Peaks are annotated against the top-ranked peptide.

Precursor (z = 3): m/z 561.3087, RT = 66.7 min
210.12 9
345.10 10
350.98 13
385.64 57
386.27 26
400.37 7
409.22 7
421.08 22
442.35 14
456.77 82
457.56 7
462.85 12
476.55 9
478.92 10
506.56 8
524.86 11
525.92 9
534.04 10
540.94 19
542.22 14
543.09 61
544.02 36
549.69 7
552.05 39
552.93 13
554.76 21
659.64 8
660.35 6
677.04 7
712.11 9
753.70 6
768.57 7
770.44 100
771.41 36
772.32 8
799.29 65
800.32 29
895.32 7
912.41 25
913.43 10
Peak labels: 385.64 [y8^2+], 400.37 [b8^2+], 442.35 [y9^2+], 456.77 [b9^2+], 540.94 [b11^2+], 542.22 [y11^2+], 712.11 [b15^2+ or y15-NH3^2+], 768.57 [b16^2+], 770.44 [y8], 771.41 [y8 isotope], 799.29 [b8], 800.32 [b8 isotope], 895.32 [b9-NH3], 912.41 [b9], 913.43 [b9 isotope]
Sequence: NQDAGLAELPATVAALK (strong, 90%)
Error: -0.2 ppm
Share of listed intensity explained: 56%
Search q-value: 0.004
Measured neutral mass: 1680.904 Da

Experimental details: Peptides were generated by digestion with trypsin. MS/MS fragmentation: CID. Expect fragment mass errors of up to 0.5 m/z.